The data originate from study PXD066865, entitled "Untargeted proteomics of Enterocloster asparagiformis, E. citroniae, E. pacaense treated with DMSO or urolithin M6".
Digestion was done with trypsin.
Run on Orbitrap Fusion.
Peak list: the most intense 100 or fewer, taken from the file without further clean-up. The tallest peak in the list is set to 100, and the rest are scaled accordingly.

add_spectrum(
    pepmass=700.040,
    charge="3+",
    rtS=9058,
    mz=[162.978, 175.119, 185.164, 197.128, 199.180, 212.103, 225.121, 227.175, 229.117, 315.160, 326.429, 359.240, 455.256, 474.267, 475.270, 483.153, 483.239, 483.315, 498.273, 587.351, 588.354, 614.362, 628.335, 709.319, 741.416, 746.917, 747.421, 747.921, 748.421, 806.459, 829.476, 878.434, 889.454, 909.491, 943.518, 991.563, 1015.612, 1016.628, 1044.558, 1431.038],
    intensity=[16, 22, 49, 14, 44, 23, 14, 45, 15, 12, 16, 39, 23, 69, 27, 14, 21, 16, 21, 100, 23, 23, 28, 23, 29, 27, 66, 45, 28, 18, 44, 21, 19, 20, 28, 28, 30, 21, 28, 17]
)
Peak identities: 175.119 is y1 | 359.240 is y3 | 474.267 is y4 | 587.351 is y5 | 829.476 is y7 | 943.518 is y8 | 1044.558 is y9 | 227.175 is b2 | 199.180 is a2 | 229.117 is ID internal | 475.270 is y4 isotope | 588.354 is y5 isotope
Potential peptides: {"ILYVTSETFTNELIDAIR": "90%"}
Modified residues: none
Formula: C95H152N22O31
Explained intensity: 41%
Backbone bonds with an ion: 8 of 17
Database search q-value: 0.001
Residues whose order the peaks leave open: Y3-F9, E12-L13, A16-I17